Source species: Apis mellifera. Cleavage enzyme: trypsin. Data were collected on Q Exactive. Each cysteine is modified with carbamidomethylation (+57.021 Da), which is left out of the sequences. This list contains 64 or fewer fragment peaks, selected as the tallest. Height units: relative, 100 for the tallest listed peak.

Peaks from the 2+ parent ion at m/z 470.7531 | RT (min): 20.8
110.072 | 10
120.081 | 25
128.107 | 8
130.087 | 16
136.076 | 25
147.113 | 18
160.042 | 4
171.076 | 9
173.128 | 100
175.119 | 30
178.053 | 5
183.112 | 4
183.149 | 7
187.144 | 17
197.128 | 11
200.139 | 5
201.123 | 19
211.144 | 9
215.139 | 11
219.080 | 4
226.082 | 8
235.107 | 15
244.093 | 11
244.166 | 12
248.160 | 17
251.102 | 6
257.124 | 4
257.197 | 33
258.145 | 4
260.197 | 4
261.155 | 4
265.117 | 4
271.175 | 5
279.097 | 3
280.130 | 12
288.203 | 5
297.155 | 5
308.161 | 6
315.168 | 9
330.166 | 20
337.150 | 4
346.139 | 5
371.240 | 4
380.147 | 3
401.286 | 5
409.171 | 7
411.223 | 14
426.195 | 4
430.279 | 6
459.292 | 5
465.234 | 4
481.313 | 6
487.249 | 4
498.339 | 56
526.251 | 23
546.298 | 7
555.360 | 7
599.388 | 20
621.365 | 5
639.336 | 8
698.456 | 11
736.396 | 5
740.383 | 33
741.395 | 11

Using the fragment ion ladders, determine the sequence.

The uncharged mass of the precursor at m/z 470.7531 (2+) is 939.492 Da.

y-ion ladder, read starting at the C-terminus, from H2O plus a proton (19.018):
y1 147.113: +128.095 = K
y2 248.160: +101.047 = T
y3 411.223: +163.063 = Y
y4 526.251: +115.028 = D
y5 639.336: +113.085 = L/I
y6 740.383: +101.047 = T
Last y ion to whole peptide (MH+): 200.12 = tentatively L/I + S, or T + V, order unknown

The steps fix [200.12]TLDYTK, where a mass stands for residues that they leave open. Read L as L or I.

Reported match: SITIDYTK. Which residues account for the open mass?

200.12: SI, 200.116 by calculation
Calculated mass 939.491 Da; observed 939.492 Da.

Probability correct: 99%
Peak annotations: 130.087 -> y1-NH3, 136.076 -> imm. Y, 147.113 -> y1, 173.128 -> a2, 183.112 -> b2-H2O, 201.123 -> b2, 248.160 -> y2, 330.166 -> int(TID), 380.147 -> int(DYT), 411.223 -> y3, 526.251 -> y4, 639.336 -> y5, 740.383 -> y6